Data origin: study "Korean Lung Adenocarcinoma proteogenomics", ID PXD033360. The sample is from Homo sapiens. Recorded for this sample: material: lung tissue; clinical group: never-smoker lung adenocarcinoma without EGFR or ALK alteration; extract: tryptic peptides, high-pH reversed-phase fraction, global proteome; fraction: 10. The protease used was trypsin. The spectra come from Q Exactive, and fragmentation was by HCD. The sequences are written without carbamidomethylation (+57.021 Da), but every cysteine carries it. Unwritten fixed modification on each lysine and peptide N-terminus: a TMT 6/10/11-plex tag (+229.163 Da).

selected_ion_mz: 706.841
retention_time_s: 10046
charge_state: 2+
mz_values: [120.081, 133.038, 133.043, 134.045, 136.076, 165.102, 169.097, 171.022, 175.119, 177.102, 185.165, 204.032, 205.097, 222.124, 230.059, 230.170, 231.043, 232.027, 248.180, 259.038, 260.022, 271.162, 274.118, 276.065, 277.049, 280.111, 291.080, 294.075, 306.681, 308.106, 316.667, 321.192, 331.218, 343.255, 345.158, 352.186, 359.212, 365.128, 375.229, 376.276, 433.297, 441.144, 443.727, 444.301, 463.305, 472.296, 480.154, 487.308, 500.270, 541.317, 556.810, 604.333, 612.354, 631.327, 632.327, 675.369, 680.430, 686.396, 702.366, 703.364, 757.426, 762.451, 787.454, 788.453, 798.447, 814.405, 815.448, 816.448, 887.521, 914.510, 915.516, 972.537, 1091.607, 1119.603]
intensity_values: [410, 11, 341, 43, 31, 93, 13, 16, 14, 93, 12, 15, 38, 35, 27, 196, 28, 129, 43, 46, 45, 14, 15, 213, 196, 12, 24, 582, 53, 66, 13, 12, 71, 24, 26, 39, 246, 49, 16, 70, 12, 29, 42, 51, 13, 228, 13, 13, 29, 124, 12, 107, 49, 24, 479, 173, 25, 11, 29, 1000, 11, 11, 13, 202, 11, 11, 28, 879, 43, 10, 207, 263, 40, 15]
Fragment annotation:
134.045,y1
294.075,y2
441.144,y3
359.212,b1
472.296,b2
632.327,b3
703.364,b4
816.448,b5
915.516,b6
972.537,b7
1119.603,b8
276.065,y2-18
480.154,y4-18
331.218,a1
444.301,a2
604.333,a3
675.369,a4
788.453,a5
887.521,a6
1091.607,a8
177.102,internal GF-28
205.097,internal GF
280.111,internal FC-28
308.106,internal FC
345.158,internal ICA
365.128,internal GFC
120.081,imm(F)
133.043,imm(C(cam))
230.170,cleaved tag
ID: EICALVGFCD (99%)
Modified residues: only the fixed ones | Monoisotopic mass: 1411.6679 Da | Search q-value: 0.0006 | Protein match: Prosaposin (PSAP, P07602) | Species: Homo sapiens | Observed mass: 1411.667 Da | Residues the ladder does not order: none